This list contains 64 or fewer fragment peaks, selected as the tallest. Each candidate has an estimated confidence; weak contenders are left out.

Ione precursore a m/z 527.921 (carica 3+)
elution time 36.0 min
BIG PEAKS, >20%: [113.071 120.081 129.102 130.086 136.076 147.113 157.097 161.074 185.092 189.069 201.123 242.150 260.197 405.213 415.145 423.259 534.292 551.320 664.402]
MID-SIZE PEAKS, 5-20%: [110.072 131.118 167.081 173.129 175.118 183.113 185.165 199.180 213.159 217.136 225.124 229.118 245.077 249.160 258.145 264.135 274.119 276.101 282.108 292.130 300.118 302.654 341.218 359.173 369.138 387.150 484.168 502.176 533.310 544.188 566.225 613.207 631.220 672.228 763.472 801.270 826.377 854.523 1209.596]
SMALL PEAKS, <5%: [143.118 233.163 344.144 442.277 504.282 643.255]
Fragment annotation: {"147.113": "y1 +K", "260.197": "y2 +I", "423.259": "y3 +Y", "551.320": "y4 +Q", "664.402": "y5 +L", "763.472": "y6 +V", "1209.596": "y10", "189.069": "b2 +GM", "276.101": "b3 +S", "129.102": "y1-H2O", "130.086": "y1-NH3", "533.310": "y4-H2O", "534.292": "y4-NH3", "672.228": "b7-H2O", "801.270": "b8-H2O", "161.074": "a2", "282.108": "internal PSD-H2O", "300.118": "internal PSD", "341.218": "internal VLQ", "344.144": "internal DEV", "387.150": "internal SPSD", "405.213": "internal LQY", "415.145": "internal PSDD", "504.282": "internal VLQY", "544.188": "internal PSDDE", "643.255": "internal PSDDEV", "136.076": "imm. Y"}
Best candidate: GMSPSDDEVLQYIK (0.99)
Modified residues: none | Chemical formula: C68H108N16O25S | Share of listed intensity explained: 52% | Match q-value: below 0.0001 | From protein: Citrate synthase (EmuJ_001028500, A0A068YK77) | Location: 321-334 | Species: Echinococcus multilocularis | Observed mass: 1580.741 Da | Order not fixed by the main ion series: G1-M2, S5-E8

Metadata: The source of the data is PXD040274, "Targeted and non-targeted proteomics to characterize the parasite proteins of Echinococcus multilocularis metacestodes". Sample species: Echinococcus multilocularis. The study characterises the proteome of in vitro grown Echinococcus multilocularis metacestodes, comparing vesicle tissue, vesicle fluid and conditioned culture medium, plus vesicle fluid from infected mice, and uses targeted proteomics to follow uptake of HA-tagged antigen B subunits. Sample conditions: material: metacestode vesicle tissue; method: nanoLC C18, Q Exactive, data-dependent label-free. enzyme=trypsin. Fragmentation method: HCD.